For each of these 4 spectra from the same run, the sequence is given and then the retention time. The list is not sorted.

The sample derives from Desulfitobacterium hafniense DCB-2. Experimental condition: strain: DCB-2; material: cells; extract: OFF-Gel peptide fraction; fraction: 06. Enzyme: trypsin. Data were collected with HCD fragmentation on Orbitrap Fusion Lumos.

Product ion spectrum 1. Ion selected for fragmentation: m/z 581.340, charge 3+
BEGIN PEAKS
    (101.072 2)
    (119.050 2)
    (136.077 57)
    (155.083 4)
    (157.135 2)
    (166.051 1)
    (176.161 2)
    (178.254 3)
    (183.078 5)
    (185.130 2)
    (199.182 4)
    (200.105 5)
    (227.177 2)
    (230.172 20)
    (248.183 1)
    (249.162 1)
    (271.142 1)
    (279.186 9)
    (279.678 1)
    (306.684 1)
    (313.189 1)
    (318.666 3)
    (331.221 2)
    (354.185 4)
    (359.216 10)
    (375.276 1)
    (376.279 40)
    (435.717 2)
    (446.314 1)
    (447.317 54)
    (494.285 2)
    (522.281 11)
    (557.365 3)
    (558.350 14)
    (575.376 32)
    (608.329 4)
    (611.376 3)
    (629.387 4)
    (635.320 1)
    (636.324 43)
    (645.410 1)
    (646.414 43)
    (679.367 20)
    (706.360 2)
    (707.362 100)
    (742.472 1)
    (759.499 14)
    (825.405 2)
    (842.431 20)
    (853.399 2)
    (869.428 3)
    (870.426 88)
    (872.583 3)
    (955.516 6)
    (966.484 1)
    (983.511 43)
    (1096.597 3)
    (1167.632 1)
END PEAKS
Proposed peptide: (+229.16)-EYNAYLIAQAK(+229.16)
How sure: very strong, 99%
Marked peaks: [(376.279, "y1"), (447.317, "y2"), (575.376, "y3"), (646.414, "y4"), (759.499, "y5"), (872.583, "y6"), (359.216, "b1"), (522.281, "b2"), (636.324, "b3"), (707.362, "b4"), (870.426, "b5"), (983.511, "b6"), (1096.597, "b7"), (1167.632, "b8"), (557.365, "y3-H2O"), (558.350, "y3-NH3"), (279.678, "y3-NH3(2+)"), (629.387, "y4-NH3"), (742.472, "y5-NH3"), (853.399, "b5-NH3"), (966.484, "b6-NH3"), (331.221, "a1"), (494.285, "a2"), (608.329, "a3"), (679.367, "a4"), (842.431, "a5"), (955.516, "a6"), (157.135, "IA-CO internal"), (185.130, "IA internal"), (199.182, "LI-CO internal"), (200.105, "AQ internal"), (227.177, "LI internal"), (271.142, "AQA internal"), (313.189, "IAQ internal"), (101.072, "Q immonium"), (136.077, "Y immonium"), (230.172, "whole tag")]
Recorded at 88.4 min

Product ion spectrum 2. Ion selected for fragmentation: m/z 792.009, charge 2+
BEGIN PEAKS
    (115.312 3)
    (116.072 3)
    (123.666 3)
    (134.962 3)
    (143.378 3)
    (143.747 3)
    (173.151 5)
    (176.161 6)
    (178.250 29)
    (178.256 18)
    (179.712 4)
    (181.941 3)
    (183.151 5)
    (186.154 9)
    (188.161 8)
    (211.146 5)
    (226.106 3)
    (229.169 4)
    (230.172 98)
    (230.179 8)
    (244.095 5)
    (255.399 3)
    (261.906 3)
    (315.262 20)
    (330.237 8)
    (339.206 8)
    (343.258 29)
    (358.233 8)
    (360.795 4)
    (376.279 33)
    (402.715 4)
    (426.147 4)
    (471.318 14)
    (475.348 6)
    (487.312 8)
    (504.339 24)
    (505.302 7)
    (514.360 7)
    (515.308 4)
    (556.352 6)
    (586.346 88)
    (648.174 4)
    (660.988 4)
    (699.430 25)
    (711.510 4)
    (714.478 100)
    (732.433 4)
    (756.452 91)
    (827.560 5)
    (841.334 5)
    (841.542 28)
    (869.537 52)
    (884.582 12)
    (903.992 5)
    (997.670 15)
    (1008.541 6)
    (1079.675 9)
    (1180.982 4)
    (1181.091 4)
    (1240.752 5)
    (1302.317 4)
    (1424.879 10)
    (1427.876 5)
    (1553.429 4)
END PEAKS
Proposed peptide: (+229.16)-LQDLGIPIQK(+229.16)
How sure: very strong, 99%
Marked peaks: [(376.279, "y1"), (504.339, "y2"), (714.478, "y4"), (827.560, "y5"), (884.582, "y6"), (997.670, "y7"), (1240.752, "y9"), (343.258, "b1"), (471.318, "b2"), (586.346, "b3"), (699.430, "b4"), (756.452, "b5"), (869.537, "b6"), (1079.675, "b8"), (487.312, "y2-NH3"), (315.262, "a1"), (841.542, "a6"), (183.151, "IP-CO internal"), (211.146, "IP internal"), (244.095, "QD internal"), (339.206, "PIQ internal"), (230.172, "whole tag")]
Recorded at 102.3 min

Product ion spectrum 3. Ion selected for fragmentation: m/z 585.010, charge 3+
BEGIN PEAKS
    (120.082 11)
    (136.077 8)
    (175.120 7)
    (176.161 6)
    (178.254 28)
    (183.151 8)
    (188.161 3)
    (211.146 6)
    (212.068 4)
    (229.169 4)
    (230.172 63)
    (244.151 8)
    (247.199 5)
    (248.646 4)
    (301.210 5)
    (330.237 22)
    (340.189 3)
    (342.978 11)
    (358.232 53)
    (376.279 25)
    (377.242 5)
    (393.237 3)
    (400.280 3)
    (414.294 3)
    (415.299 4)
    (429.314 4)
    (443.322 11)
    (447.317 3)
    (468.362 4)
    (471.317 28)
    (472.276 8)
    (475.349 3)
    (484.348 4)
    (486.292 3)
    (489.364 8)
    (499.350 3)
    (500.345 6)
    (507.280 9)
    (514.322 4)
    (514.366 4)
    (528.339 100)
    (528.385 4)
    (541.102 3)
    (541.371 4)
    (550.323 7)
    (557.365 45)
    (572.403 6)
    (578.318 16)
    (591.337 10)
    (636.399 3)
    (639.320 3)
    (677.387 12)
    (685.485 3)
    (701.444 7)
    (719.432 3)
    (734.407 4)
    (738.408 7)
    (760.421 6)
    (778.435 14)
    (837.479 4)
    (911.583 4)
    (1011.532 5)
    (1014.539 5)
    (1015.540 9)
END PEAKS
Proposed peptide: (+229.16)-YNAVTPLEM(+15.99)IK(+229.16)
How sure: very strong, 99%
Marked peaks: [(376.279, "y1"), (489.364, "y2"), (636.399, "y3"), (393.237, "b1"), (507.280, "b2"), (578.318, "b3"), (677.387, "b4"), (778.435, "b5"), (572.403, "y3-CH4SO"), (701.444, "y4-CH4SO"), (911.583, "y6-CH4SO"), (760.421, "b5-H2O"), (550.323, "a3"), (136.077, "Y immonium"), (230.172, "whole tag")]
Recorded at 92.3 min

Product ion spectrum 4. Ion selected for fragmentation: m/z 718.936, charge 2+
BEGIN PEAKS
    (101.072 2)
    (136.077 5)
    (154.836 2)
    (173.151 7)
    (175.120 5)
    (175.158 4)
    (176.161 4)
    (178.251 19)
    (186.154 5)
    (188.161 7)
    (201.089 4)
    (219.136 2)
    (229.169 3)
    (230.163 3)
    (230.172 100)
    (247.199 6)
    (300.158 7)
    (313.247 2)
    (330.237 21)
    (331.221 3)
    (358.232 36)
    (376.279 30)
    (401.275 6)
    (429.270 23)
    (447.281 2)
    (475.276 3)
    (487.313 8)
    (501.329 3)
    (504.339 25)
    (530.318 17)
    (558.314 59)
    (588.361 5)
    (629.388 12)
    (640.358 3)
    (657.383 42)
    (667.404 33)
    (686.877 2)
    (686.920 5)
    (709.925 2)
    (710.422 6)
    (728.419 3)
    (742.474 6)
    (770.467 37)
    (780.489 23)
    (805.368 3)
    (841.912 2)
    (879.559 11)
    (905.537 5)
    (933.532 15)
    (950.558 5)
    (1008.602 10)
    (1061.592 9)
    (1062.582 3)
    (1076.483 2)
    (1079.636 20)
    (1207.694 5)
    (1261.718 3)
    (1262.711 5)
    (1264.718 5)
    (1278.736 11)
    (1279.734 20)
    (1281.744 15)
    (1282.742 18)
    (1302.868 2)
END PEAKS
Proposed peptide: (+229.16)-QAEVLYQK(+229.16)
How sure: very strong, 99%
Marked peaks: [(376.279, "y1"), (504.339, "y2"), (667.404, "y3"), (780.489, "y4"), (879.559, "y5"), (1008.602, "y6"), (1079.636, "y7"), (358.232, "b1"), (429.270, "b2"), (558.314, "b3"), (657.383, "b4"), (770.467, "b5"), (933.532, "b6"), (1061.592, "b7"), (487.313, "y2-NH3"), (640.358, "b4-NH3"), (330.237, "a1"), (401.275, "a2"), (530.318, "a3"), (629.388, "a4"), (742.474, "a5"), (905.537, "a6"), (709.925, "p-H2O(2+)"), (710.422, "p-NH3(2+)"), (201.089, "AE internal"), (300.158, "AEV internal"), (101.072, "Q immonium"), (136.077, "Y immonium"), (230.172, "whole tag")]
Recorded at 72.1 min